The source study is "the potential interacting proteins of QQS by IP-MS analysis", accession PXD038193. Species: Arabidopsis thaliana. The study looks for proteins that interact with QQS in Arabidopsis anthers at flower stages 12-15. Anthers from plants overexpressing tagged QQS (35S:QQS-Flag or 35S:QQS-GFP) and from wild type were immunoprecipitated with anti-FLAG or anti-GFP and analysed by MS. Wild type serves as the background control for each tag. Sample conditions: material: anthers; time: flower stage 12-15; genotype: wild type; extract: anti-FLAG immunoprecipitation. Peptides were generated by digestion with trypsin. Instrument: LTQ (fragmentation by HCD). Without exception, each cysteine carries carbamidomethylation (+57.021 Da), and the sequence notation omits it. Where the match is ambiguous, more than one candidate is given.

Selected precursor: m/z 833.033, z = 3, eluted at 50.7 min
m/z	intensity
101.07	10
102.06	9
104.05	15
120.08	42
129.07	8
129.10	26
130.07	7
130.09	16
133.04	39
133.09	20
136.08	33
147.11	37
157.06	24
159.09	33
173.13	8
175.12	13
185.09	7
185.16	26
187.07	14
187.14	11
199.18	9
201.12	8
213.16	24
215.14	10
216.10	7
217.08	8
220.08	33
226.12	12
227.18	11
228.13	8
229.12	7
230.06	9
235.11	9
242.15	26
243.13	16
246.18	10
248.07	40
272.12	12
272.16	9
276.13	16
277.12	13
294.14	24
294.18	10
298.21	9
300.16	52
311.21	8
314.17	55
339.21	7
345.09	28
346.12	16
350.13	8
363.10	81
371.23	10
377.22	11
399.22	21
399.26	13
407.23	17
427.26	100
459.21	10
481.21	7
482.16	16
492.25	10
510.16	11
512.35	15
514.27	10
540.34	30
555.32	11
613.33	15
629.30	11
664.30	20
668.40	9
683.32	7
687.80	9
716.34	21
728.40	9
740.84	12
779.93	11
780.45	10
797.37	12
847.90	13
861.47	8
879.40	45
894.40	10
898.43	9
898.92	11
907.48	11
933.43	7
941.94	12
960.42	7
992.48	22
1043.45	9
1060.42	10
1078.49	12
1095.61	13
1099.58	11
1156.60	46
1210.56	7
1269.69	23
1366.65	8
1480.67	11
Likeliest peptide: GPAICSSEEELNSMIYSYQYR
Conf.: good
Calculated monoisotopic mass: 2496.0937 Da
Intensity explained: 15%
Backbone bonds with an ion: 9 of 20
Stretches of unproven order: G1-A3, C5-E10, L11-N12, S13-M14, Y18-Y20
Marked peaks:
101.07  imm. Q
102.06  imm. E
104.05  imm. M
133.04  imm. C(cam)
136.08  imm. Y
175.12  y1
226.12  b3
311.21  a4
339.21  b4
629.30  y4
716.34  y5
879.40  y6
992.48  y7
1060.42  b10
1210.56  y9